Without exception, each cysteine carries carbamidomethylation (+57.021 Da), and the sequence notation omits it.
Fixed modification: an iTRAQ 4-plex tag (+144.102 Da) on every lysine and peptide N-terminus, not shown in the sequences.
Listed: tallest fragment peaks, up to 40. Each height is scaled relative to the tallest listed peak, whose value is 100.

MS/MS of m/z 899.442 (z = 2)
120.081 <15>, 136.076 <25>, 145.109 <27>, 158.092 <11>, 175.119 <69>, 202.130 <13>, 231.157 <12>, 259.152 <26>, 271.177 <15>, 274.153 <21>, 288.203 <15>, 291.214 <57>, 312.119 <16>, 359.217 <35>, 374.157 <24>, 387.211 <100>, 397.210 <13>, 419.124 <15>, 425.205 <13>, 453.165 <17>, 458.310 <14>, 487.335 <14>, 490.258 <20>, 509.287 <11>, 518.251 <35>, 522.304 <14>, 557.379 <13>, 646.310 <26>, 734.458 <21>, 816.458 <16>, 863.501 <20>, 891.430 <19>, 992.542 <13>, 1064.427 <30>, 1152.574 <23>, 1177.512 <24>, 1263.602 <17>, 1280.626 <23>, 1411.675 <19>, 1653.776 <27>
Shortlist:
  GGQMQCEELVAYLR, 99%
Modified residues: only the fixed ones
Intensity explained: 69%
Species: Mus musculus
Stretches of unproven order: A11-Y12
Peak labels: y1 175.119, y2 288.203, y4 522.304, y6 734.458, y7 863.501, y8 992.542, y9 1152.574, y10 1280.626, y11 1411.675, b1 202.130, b2 259.152, b3 387.211, b4 518.251, b5 646.310, b8 1064.427, b9 1177.512, y1-17 158.092, y2-17 271.177, y10-17 1263.602, a2 231.157, a3 359.217, a4 490.258, internal CEE 419.124, imm(Y) 136.076, tag ion 145.109

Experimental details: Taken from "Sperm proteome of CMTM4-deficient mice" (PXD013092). The sample under study is from Mus musculus. The sample: material: sperm; itraq mix: Cmtm4 knockout and wild type. Protease for the digest: trypsin. Acquisition was done on Q Exactive.